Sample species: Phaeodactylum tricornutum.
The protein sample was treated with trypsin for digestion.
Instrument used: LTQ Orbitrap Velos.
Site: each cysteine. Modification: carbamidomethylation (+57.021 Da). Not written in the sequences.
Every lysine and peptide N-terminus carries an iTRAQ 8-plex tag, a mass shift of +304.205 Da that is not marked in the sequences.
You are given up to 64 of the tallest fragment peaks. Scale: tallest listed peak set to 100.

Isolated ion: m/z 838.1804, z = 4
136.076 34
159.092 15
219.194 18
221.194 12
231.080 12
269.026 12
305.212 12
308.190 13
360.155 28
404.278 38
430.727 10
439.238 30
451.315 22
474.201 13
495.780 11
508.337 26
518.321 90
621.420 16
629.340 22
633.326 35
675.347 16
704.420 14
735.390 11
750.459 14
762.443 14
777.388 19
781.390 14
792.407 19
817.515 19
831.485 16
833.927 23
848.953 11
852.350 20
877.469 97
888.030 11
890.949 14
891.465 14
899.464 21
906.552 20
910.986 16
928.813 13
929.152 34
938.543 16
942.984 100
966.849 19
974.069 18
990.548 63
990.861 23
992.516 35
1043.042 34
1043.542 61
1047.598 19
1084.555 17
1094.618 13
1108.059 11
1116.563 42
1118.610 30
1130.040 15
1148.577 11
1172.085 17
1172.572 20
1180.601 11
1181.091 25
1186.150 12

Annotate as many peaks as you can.
852.35 is y7+, 792.41 is y11++, 848.95 is y12++, 899.46 is y13++, 942.98 is y14++, 992.52 is y15++, 1043.04 is y16++, 1116.56 is y17++, 1180.60 is y18++, 404.28 is b1+, 518.32 is b2+, 762.44 is b4+, 877.47 is b5+, 990.55 is b6+, 1118.61 is b7+, 890.95 is y13-NH3++, 910.99 is y14-CH4SO++, 1084.56 is y17-CH4SO++, 1108.06 is y17-NH3++, 1172.09 is y18-NH3++, 833.93 is p-NH3++++, 360.16 is internal PFD, 305.21 is cleaved tag, 1043.54 is y16++ iso1

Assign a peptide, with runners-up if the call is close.
VNPFDIQM[Oxidation]TVSTIDKALSM[Oxidation]GQEER (0.99)

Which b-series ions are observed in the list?
b1, b2, b4, b5, b6 and b7.

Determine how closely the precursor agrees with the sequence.
Since the calculated m/z is 838.1862, the error works out to -6.9 ppm.